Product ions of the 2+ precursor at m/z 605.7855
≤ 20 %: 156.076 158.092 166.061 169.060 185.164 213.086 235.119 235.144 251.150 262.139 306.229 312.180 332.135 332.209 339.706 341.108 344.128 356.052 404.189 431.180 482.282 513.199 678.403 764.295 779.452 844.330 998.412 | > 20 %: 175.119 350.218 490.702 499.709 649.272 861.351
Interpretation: VLHPDMNGGDR
Confidence in the match: 99%
Mods: none
Chemical formula: C49H79N17O17S
Monoisotopic mass: 1209.5561 Da
Precursor error: +0.3 ppm
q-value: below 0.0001
From protein: DnaJ domain protein (SPO2850, Q5LPJ8)
Position in protein: 173-183
Species: Ruegeria pomeroyi
Precursor neutral mass: 1209.556 Da
Peak annotations: 158.092 y1-NH3; 175.119 y1; 185.164 a2; 213.086 PD internal; 235.119 HP internal; 251.150 LH internal; 332.209 b3-H2O; 344.128 PDM internal; 350.218 b3; 404.189 y4; 431.180 y8²⁺; 490.702 y9-H2O²⁺; 499.709 y9²⁺; 649.272 y6; 764.295 y7; 844.330 y8-NH3; 861.351 y8; 998.412 y9

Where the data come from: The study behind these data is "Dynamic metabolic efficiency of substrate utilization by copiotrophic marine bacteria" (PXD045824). Organisms in this study: Alteromonas macleodii and Ruegeria pomeroyi DSS-3. Digestion enzyme: trypsin. Measurements were performed with Orbitrap Fusion as the instrument.